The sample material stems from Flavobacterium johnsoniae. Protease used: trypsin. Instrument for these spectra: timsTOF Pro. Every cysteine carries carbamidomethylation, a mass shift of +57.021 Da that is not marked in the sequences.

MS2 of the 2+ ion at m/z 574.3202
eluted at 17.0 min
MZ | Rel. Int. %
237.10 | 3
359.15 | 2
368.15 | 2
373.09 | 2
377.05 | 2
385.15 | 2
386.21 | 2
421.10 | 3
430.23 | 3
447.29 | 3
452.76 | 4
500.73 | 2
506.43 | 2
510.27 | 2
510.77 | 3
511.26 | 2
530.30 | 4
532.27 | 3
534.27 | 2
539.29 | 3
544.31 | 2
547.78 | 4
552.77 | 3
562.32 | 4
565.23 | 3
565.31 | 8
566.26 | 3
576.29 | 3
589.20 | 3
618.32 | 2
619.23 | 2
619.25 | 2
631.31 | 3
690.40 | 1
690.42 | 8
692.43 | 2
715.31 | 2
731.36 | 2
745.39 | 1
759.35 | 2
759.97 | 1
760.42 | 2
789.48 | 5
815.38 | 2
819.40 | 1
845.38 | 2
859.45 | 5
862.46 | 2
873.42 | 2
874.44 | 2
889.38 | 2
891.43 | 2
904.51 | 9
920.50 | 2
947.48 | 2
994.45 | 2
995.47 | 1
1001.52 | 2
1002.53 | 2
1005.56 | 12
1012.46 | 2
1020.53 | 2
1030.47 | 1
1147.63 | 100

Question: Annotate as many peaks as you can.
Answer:
447.29,y4
562.32,y5
690.42,y6
789.48,y7
904.51,y8
452.76,y8^2+
359.15,b4
873.42,b9
1001.52,b10
544.31,y5-H2O
565.31,parent-H2O^2+
1147.63,parent
1002.53,b10 M+1

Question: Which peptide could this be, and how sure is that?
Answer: TAADVKDATKK
Assignment confidence: 0.99

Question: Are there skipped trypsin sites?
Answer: missed=2; after K6 and K10.

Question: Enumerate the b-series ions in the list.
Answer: b4, b9 and b10.

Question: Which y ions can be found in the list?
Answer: y4, y5, y6, y7 and y8.